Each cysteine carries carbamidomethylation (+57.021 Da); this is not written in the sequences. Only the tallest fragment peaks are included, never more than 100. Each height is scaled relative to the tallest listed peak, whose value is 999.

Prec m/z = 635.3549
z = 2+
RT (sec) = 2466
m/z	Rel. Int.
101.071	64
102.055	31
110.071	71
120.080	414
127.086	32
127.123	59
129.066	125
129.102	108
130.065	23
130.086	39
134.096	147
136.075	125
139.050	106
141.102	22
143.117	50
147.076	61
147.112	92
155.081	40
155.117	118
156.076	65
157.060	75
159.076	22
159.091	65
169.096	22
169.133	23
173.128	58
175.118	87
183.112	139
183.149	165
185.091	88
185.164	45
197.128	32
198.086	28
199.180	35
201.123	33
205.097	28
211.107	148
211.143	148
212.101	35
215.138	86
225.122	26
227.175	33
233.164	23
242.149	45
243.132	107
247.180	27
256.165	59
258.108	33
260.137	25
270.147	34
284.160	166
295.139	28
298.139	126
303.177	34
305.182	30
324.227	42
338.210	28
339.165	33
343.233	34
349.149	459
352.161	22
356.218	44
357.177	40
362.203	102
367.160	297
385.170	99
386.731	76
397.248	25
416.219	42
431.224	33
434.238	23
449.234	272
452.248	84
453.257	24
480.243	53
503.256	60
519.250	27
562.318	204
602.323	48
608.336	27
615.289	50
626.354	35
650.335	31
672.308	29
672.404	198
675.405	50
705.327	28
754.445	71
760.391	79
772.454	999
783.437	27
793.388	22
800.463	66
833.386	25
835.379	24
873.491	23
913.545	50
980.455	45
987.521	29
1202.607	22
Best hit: [Gln->pyro-Glu]-QVSSIPIISGGTK
Certainty: near certain
Modifications: cyclisation to pyroglutamate on the N-terminus | Molecular formula: C56H96N14O19 | Theoretical neutral mass: 1268.6976 Da | Precursor mass error: -1.9 ppm | Share of listed intensity explained: 39% | Bonds covered: 10 of 12 | Source protein: Intermembrane lipid transfer protein VPS13C (VPS13C, Q709C8) | Residues: 846-858 | Taxon: Homo sapiens | Neutral mass: 1268.695 Da
Peak assignments: y8 at 772.454, b4-H2O at 367.160, y5 at 449.234, y6 at 562.318, b2 at 211.107, a2 at 183.112, b3 at 298.139, y1-H2O at 129.102, y4 at 362.203, b4 at 385.170, y1 at 147.112, y8 2+ at 386.731, y8-H2O at 754.445, imm Q at 101.071, b5-H2O at 480.243, y7 at 675.405, internal-IPI at 324.227, a4 at 357.177, y1-NH3 at 130.086, prec-H2O 2+ at 626.354, a3 at 270.147, y5-H2O at 431.224, y3 at 305.182

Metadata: Species sampled: Homo sapiens. The sample: run type: fraction series; strain: HCCLM3; material: cells; health: hepatocellular carcinoma; method: Q Exactive, data-dependent LC-MS/MS. Spectra were acquired by HCD fragmentation.